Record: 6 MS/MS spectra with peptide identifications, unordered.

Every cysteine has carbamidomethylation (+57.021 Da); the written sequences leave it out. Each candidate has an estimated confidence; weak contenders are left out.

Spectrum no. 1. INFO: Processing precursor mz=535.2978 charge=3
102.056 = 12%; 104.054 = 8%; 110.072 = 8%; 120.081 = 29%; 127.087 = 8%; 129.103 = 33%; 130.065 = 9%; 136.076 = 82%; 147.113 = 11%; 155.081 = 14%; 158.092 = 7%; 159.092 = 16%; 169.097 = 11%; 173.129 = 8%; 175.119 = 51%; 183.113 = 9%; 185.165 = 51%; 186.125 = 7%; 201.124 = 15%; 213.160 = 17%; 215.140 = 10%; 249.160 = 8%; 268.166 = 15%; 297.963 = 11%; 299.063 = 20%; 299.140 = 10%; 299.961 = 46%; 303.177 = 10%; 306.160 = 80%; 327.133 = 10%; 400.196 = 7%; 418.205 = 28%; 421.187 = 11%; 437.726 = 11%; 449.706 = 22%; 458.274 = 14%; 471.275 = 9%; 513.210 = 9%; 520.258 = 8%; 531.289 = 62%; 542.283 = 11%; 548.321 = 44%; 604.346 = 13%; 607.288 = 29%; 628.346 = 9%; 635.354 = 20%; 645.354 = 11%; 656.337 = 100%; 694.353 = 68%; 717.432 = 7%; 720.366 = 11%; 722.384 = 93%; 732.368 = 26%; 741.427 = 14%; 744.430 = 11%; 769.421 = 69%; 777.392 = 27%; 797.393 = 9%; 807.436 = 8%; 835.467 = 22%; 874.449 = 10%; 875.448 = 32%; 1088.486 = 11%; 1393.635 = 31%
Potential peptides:
#1 RPSVSEIISSPYIR [0.90]
Modified residues: none | Mass error: -0.9 ppm | Backbone bonds with an ion: 6 of 13
Fragment annotation:
102.056 = 12% <immonium E>; 104.054 = 8% <unassigned>; 110.072 = 8% <unassigned>; 120.081 = 29% <unassigned>; 127.087 = 8% <unassigned>; 129.103 = 33% <unassigned>; 130.065 = 9% <unassigned>; 136.076 = 82% <immonium Y>; 147.113 = 11% <unassigned>; 155.081 = 14% <unassigned>; 158.092 = 7% <y1-NH3>; 159.092 = 16% <unassigned>; 169.097 = 11% <unassigned>; 173.129 = 8% <unassigned>; 175.119 = 51% <y1>; 183.113 = 9% <unassigned>; 185.165 = 51% <unassigned>; 186.125 = 7% <unassigned>; 201.124 = 15% <unassigned>; 213.160 = 17% <unassigned>; 215.140 = 10% <unassigned>; 249.160 = 8% <unassigned>; 268.166 = 15% <unassigned>; 297.963 = 11% <unassigned>; 299.063 = 20% <unassigned>; 299.140 = 10% <unassigned>; 299.961 = 46% <unassigned>; 303.177 = 10% <unassigned>; 306.160 = 80% <unassigned>; 327.133 = 10% <unassigned>; 400.196 = 7% <unassigned>; 418.205 = 28% <unassigned>; 421.187 = 11% <unassigned>; 437.726 = 11% <unassigned>; 449.706 = 22% <unassigned>; 458.274 = 14% <unassigned>; 471.275 = 9% <unassigned>; 513.210 = 9% <unassigned>; 520.258 = 8% <unassigned>; 531.289 = 62% <y4-NH3>; 542.283 = 11% <unassigned>; 548.321 = 44% <y4>; 604.346 = 13% <unassigned>; 607.288 = 29% <unassigned>; 628.346 = 9% <a6>; 635.354 = 20% <y5>; 645.354 = 11% <unassigned>; 656.337 = 100% <b6>; 694.353 = 68% <unassigned>; 717.432 = 7% <unassigned>; 720.366 = 11% <unassigned>; 722.384 = 93% <y6>; 732.368 = 26% <unassigned>; 741.427 = 14% <a7>; 744.430 = 11% <unassigned>; 769.421 = 69% <b7>; 777.392 = 27% <unassigned>; 797.393 = 9% <unassigned>; 807.436 = 8% <unassigned>; 835.467 = 22% <y7>; 874.449 = 10% <unassigned>; 875.448 = 32% <unassigned>; 1088.486 = 11% <unassigned>; 1393.635 = 31% <unassigned>

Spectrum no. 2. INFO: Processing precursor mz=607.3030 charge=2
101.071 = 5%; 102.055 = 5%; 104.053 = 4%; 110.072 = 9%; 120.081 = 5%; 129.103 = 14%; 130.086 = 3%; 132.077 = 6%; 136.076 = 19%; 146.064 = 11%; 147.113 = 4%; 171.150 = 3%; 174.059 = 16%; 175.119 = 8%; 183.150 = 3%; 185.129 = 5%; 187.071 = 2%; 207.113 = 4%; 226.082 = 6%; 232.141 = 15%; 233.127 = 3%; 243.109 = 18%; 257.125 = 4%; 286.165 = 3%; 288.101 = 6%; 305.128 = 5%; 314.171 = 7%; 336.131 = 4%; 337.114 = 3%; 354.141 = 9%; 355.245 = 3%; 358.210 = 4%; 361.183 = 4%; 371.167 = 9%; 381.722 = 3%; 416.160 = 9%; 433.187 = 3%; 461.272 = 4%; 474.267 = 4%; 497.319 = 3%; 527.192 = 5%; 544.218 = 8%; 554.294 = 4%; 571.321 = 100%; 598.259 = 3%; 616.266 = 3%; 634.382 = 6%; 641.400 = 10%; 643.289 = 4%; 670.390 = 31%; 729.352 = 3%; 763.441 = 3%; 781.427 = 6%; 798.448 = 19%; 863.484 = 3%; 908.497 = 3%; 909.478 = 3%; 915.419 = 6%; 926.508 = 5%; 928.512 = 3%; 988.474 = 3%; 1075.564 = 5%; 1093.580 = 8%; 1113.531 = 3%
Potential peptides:
#1 [Acetyl]-MNQQVPIEGR [0.99]
Modified residues: acetylation on the N-terminus | Mass error: -0.5 ppm | Backbone bonds with an ion: 9 of 9
Fragment annotation:
101.071 = 5% <immonium Q>; 102.055 = 5% <immonium E>; 104.053 = 4% <immonium M>; 110.072 = 9% <unassigned>; 120.081 = 5% <unassigned>; 129.103 = 14% <unassigned>; 130.086 = 3% <unassigned>; 132.077 = 6% <unassigned>; 136.076 = 19% <unassigned>; 146.064 = 11% <a1>; 147.113 = 4% <unassigned>; 171.150 = 3% <unassigned>; 174.059 = 16% <b1>; 175.119 = 8% <y1>; 183.150 = 3% <unassigned>; 185.129 = 5% <unassigned>; 187.071 = 2% <int EG>; 207.113 = 4% <unassigned>; 226.082 = 6% <unassigned>; 232.141 = 15% <y2>; 233.127 = 3% <unassigned>; 243.109 = 18% <int NQ>; 257.125 = 4% <int QQ>; 286.165 = 3% <y5++>; 288.101 = 6% <b2>; 305.128 = 5% <unassigned>; 314.171 = 7% <unassigned>; 336.131 = 4% <unassigned>; 337.114 = 3% <unassigned>; 354.141 = 9% <unassigned>; 355.245 = 3% <unassigned>; 358.210 = 4% <unassigned>; 361.183 = 4% <y3>; 371.167 = 9% <int NQQ>; 381.722 = 3% <unassigned>; 416.160 = 9% <b3>; 433.187 = 3% <unassigned>; 461.272 = 4% <unassigned>; 474.267 = 4% <y4>; 497.319 = 3% <unassigned>; 527.192 = 5% <b4-NH3>; 544.218 = 8% <b4>; 554.294 = 4% <y5-NH3>; 571.321 = 100% <y5>; 598.259 = 3% <unassigned>; 616.266 = 3% <unassigned>; 634.382 = 6% <unassigned>; 641.400 = 10% <unassigned>; 643.289 = 4% <b5>; 670.390 = 31% <y6>; 729.352 = 3% <unassigned>; 763.441 = 3% <unassigned>; 781.427 = 6% <y7-NH3>; 798.448 = 19% <y7>; 863.484 = 3% <unassigned>; 908.497 = 3% <y8-H2O>; 909.478 = 3% <y8-NH3>; 915.419 = 6% <unassigned>; 926.508 = 5% <y8>; 928.512 = 3% <unassigned>; 988.474 = 3% <unassigned>; 1075.564 = 5% <unassigned>; 1093.580 = 8% <unassigned>; 1113.531 = 3% <unassigned>

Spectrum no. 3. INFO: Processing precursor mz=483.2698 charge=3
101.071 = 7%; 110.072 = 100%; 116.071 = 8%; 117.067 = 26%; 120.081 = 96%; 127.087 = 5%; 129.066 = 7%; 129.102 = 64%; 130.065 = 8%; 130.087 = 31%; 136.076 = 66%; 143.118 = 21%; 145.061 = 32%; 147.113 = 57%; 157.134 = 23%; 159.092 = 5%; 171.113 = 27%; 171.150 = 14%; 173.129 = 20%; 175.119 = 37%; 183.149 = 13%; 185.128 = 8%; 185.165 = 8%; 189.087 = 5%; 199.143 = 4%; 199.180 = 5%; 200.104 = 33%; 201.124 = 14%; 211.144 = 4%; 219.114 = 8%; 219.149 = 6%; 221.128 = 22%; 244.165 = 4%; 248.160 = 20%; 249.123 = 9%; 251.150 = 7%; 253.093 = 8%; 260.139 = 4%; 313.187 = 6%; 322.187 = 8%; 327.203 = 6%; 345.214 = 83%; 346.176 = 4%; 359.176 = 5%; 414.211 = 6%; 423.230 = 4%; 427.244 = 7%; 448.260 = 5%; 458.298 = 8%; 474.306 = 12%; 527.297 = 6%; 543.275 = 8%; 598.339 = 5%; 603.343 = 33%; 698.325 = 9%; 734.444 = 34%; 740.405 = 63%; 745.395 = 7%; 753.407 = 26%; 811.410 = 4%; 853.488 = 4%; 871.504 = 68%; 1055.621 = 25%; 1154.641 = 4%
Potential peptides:
#1 SGTFAIHYILPTK [0.99]
Modified residues: none | Mass error: +0.3 ppm | Backbone bonds with an ion: 8 of 12
Fragment annotation:
101.071 = 7% <unassigned>; 110.072 = 100% <immonium H>; 116.071 = 8% <y2-NH3++>; 117.067 = 26% <a2>; 120.081 = 96% <immonium F>; 127.087 = 5% <unassigned>; 129.066 = 7% <unassigned>; 129.102 = 64% <y1-H2O>; 130.065 = 8% <unassigned>; 130.087 = 31% <y1-NH3>; 136.076 = 66% <immonium Y>; 143.118 = 21% <unassigned>; 145.061 = 32% <b2>; 147.113 = 57% <y1>; 157.134 = 23% <int AI-CO>; 159.092 = 5% <unassigned>; 171.113 = 27% <unassigned>; 171.150 = 14% <unassigned>; 173.129 = 20% <unassigned>; 175.119 = 37% <unassigned>; 183.149 = 13% <int LP-CO>; 185.128 = 8% <int AI>; 185.165 = 8% <unassigned>; 189.087 = 5% <unassigned>; 199.143 = 4% <unassigned>; 199.180 = 5% <unassigned>; 200.104 = 33% <unassigned>; 201.124 = 14% <unassigned>; 211.144 = 4% <int LP>; 219.114 = 8% <int FA>; 219.149 = 6% <unassigned>; 221.128 = 22% <int TF-CO>; 244.165 = 4% <unassigned>; 248.160 = 20% <y2>; 249.123 = 9% <int TF>; 251.150 = 7% <int IH>; 253.093 = 8% <unassigned>; 260.139 = 4% <unassigned>; 313.187 = 6% <unassigned>; 322.187 = 8% <int AIH>; 327.203 = 6% <y3-H2O>; 345.214 = 83% <y3>; 346.176 = 4% <unassigned>; 359.176 = 5% <unassigned>; 414.211 = 6% <int IHY>; 423.230 = 4% <unassigned>; 427.244 = 7% <unassigned>; 448.260 = 5% <unassigned>; 458.298 = 8% <y4>; 474.306 = 12% <unassigned>; 527.297 = 6% <int IHYI>; 543.275 = 8% <unassigned>; 598.339 = 5% <unassigned>; 603.343 = 33% <unassigned>; 698.325 = 9% <unassigned>; 734.444 = 34% <y6>; 740.405 = 63% <unassigned>; 745.395 = 7% <unassigned>; 753.407 = 26% <unassigned>; 811.410 = 4% <unassigned>; 853.488 = 4% <y7-H2O>; 871.504 = 68% <y7>; 1055.621 = 25% <y9>; 1154.641 = 4% <unassigned>

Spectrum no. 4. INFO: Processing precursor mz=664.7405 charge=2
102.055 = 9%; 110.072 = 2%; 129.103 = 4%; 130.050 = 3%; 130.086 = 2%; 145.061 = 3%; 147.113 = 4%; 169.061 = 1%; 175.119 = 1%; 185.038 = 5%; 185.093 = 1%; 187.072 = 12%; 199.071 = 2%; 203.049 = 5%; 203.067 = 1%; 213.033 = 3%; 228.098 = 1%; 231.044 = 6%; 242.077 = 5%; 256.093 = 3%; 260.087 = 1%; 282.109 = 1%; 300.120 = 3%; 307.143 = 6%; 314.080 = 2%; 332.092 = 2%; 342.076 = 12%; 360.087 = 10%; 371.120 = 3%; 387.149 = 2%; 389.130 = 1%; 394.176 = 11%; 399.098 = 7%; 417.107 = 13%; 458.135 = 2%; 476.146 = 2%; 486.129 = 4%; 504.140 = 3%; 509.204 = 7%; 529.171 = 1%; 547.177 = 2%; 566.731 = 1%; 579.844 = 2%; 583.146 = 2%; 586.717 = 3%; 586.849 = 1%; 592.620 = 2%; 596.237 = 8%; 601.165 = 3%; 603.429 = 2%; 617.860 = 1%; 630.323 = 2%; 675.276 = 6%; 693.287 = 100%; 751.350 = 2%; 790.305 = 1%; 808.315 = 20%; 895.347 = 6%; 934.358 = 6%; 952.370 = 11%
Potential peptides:
#1 CSEGSDPSDSCK [0.99]
Modified residues: only the fixed ones | Mass error: +0.6 ppm | Backbone bonds with an ion: 9 of 11
Fragment annotation:
102.055 = 9% <immonium E>; 110.072 = 2% <unassigned>; 129.103 = 4% <y1-H2O>; 130.050 = 3% <unassigned>; 130.086 = 2% <y1-NH3>; 145.061 = 3% <int GS>; 147.113 = 4% <y1>; 169.061 = 1% <int EG-H2O>; 175.119 = 1% <unassigned>; 185.038 = 5% <unassigned>; 185.093 = 1% <int PS>; 187.072 = 12% <int EG>; 199.071 = 2% <unassigned>; 203.049 = 5% <unassigned>; 203.067 = 1% <int SD>; 213.033 = 3% <unassigned>; 228.098 = 1% <unassigned>; 231.044 = 6% <unassigned>; 242.077 = 5% <int GSD-H2O>; 256.093 = 3% <unassigned>; 260.087 = 1% <int GSD>; 282.109 = 1% <int SDP-H2O>; 300.120 = 3% <int SDP>; 307.143 = 6% <y2>; 314.080 = 2% <unassigned>; 332.092 = 2% <unassigned>; 342.076 = 12% <unassigned>; 360.087 = 10% <unassigned>; 371.120 = 3% <unassigned>; 387.149 = 2% <int SDPS>; 389.130 = 1% <int EGSD>; 394.176 = 11% <y3>; 399.098 = 7% <unassigned>; 417.107 = 13% <unassigned>; 458.135 = 2% <unassigned>; 476.146 = 2% <unassigned>; 486.129 = 4% <unassigned>; 504.140 = 3% <unassigned>; 509.204 = 7% <y4>; 529.171 = 1% <unassigned>; 547.177 = 2% <unassigned>; 566.731 = 1% <unassigned>; 579.844 = 2% <unassigned>; 583.146 = 2% <unassigned>; 586.717 = 3% <unassigned>; 586.849 = 1% <unassigned>; 592.620 = 2% <unassigned>; 596.237 = 8% <y5>; 601.165 = 3% <unassigned>; 603.429 = 2% <unassigned>; 617.860 = 1% <unassigned>; 630.323 = 2% <unassigned>; 675.276 = 6% <y6-H2O>; 693.287 = 100% <y6>; 751.350 = 2% <unassigned>; 790.305 = 1% <y7-H2O>; 808.315 = 20% <y7>; 895.347 = 6% <y8>; 934.358 = 6% <y9-H2O>; 952.370 = 11% <y9>

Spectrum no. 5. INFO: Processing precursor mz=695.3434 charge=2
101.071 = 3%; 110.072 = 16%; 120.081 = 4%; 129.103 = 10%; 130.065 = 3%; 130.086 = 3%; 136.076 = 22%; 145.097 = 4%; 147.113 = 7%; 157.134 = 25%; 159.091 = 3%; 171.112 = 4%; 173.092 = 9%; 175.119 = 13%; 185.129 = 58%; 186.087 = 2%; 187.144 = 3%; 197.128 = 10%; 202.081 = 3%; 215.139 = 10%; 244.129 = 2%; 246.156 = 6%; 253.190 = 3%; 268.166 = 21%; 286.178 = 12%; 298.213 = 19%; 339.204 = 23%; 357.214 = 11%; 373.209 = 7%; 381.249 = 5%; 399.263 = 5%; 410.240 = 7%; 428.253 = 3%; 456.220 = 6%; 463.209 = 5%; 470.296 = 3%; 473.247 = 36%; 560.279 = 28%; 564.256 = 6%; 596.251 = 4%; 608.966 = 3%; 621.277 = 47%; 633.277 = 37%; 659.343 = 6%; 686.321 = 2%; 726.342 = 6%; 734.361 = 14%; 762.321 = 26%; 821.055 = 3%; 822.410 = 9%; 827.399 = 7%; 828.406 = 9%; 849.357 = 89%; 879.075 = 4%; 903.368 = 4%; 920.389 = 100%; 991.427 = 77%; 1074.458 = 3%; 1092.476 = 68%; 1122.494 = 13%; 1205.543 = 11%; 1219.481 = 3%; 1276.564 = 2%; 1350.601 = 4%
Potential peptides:
#1 LALTAASECPGGSR [0.99]
Modified residues: only the fixed ones | Mass error: +0.3 ppm | Backbone bonds with an ion: 9 of 13
Fragment annotation:
101.071 = 3% <unassigned>; 110.072 = 16% <unassigned>; 120.081 = 4% <unassigned>; 129.103 = 10% <unassigned>; 130.065 = 3% <unassigned>; 130.086 = 3% <unassigned>; 136.076 = 22% <unassigned>; 145.097 = 4% <int TA-CO>; 147.113 = 7% <unassigned>; 157.134 = 25% <a2>; 159.091 = 3% <unassigned>; 171.112 = 4% <unassigned>; 173.092 = 9% <int TA>; 175.119 = 13% <y1>; 185.129 = 58% <b2>; 186.087 = 2% <unassigned>; 187.144 = 3% <int LT-CO>; 197.128 = 10% <int LT-H2O>; 202.081 = 3% <int GGS>; 215.139 = 10% <int LT>; 244.129 = 2% <int TAA>; 246.156 = 6% <unassigned>; 253.190 = 3% <unassigned>; 268.166 = 21% <int ALT-H2O>; 286.178 = 12% <int ALT>; 298.213 = 19% <b3>; 339.204 = 23% <unassigned>; 357.214 = 11% <int ALTA>; 373.209 = 7% <unassigned>; 381.249 = 5% <b4-H2O>; 399.263 = 5% <b4>; 410.240 = 7% <unassigned>; 428.253 = 3% <unassigned>; 456.220 = 6% <y5-NH3>; 463.209 = 5% <unassigned>; 470.296 = 3% <b5>; 473.247 = 36% <y5>; 560.279 = 28% <unassigned>; 564.256 = 6% <unassigned>; 596.251 = 4% <unassigned>; 608.966 = 3% <unassigned>; 621.277 = 47% <unassigned>; 633.277 = 37% <y6>; 659.343 = 6% <unassigned>; 686.321 = 2% <unassigned>; 726.342 = 6% <unassigned>; 734.361 = 14% <unassigned>; 762.321 = 26% <y7>; 821.055 = 3% <unassigned>; 822.410 = 9% <unassigned>; 827.399 = 7% <unassigned>; 828.406 = 9% <unassigned>; 849.357 = 89% <y8>; 879.075 = 4% <unassigned>; 903.368 = 4% <y9-NH3>; 920.389 = 100% <y9>; 991.427 = 77% <y10>; 1074.458 = 3% <y11-H2O>; 1092.476 = 68% <y11>; 1122.494 = 13% <unassigned>; 1205.543 = 11% <unassigned>; 1219.481 = 3% <unassigned>; 1276.564 = 2% <unassigned>; 1350.601 = 4% <unassigned>

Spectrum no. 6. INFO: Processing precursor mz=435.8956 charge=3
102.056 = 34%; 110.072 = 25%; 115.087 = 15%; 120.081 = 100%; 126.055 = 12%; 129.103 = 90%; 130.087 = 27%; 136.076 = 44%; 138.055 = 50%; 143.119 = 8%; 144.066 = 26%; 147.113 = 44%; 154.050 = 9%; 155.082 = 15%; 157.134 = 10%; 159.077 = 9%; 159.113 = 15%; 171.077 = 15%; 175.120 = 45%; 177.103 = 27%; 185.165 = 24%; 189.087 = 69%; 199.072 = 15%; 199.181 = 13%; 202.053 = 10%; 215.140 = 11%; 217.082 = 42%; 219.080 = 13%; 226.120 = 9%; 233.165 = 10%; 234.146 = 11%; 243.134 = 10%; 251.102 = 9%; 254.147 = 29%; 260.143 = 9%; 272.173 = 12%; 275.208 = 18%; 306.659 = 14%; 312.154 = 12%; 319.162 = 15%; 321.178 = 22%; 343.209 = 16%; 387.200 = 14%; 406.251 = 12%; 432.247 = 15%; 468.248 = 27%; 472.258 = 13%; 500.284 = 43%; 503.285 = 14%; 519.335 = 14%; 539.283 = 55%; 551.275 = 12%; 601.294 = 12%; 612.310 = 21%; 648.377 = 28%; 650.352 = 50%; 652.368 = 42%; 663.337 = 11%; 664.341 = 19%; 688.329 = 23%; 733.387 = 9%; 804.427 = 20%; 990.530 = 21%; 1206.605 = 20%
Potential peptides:
#1 VSEDNIELMKK [0.90]
Modified residues: none | Mass error: +0.3 ppm | Backbone bonds with an ion: 7 of 10
Fragment annotation:
102.056 = 34% <immonium E>; 110.072 = 25% <unassigned>; 115.087 = 15% <unassigned>; 120.081 = 100% <unassigned>; 126.055 = 12% <unassigned>; 129.103 = 90% <y1-H2O>; 130.087 = 27% <y1-NH3>; 136.076 = 44% <unassigned>; 138.055 = 50% <unassigned>; 143.119 = 8% <unassigned>; 144.066 = 26% <unassigned>; 147.113 = 44% <y1>; 154.050 = 9% <unassigned>; 155.082 = 15% <unassigned>; 157.134 = 10% <unassigned>; 159.077 = 9% <unassigned>; 159.113 = 15% <a2>; 171.077 = 15% <unassigned>; 175.120 = 45% <unassigned>; 177.103 = 27% <unassigned>; 185.165 = 24% <unassigned>; 189.087 = 69% <unassigned>; 199.072 = 15% <unassigned>; 199.181 = 13% <unassigned>; 202.053 = 10% <unassigned>; 215.140 = 11% <unassigned>; 217.082 = 42% <unassigned>; 219.080 = 13% <unassigned>; 226.120 = 9% <unassigned>; 233.165 = 10% <unassigned>; 234.146 = 11% <unassigned>; 243.134 = 10% <unassigned>; 251.102 = 9% <unassigned>; 254.147 = 29% <unassigned>; 260.143 = 9% <unassigned>; 272.173 = 12% <unassigned>; 275.208 = 18% <y2>; 306.659 = 14% <unassigned>; 312.154 = 12% <unassigned>; 319.162 = 15% <unassigned>; 321.178 = 22% <unassigned>; 343.209 = 16% <unassigned>; 387.200 = 14% <unassigned>; 406.251 = 12% <y3>; 432.247 = 15% <unassigned>; 468.248 = 27% <unassigned>; 472.258 = 13% <unassigned>; 500.284 = 43% <unassigned>; 503.285 = 14% <unassigned>; 519.335 = 14% <y4>; 539.283 = 55% <unassigned>; 551.275 = 12% <unassigned>; 601.294 = 12% <unassigned>; 612.310 = 21% <unassigned>; 648.377 = 28% <y5>; 650.352 = 50% <unassigned>; 652.368 = 42% <unassigned>; 663.337 = 11% <unassigned>; 664.341 = 19% <unassigned>; 688.329 = 23% <unassigned>; 733.387 = 9% <unassigned>; 804.427 = 20% <unassigned>; 990.530 = 21% <y8>; 1206.605 = 20% <y10>

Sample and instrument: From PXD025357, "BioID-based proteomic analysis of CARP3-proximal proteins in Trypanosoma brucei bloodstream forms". The sample was taken from Trypanosoma brucei. BioID streptavidin enrichment; short SDS-PAGE single band, reduction, alkylation, in-gel trypsin digest; nanoLC C18 108 min gradient on Q Exactive, positive mode, top-12 data-dependent HCD. Enzyme used for proteolysis: trypsin. These spectra were measured on Q Exactive. Peaks come from MaxQuant's processed lists, in which most multiply charged fragments are given as 1+.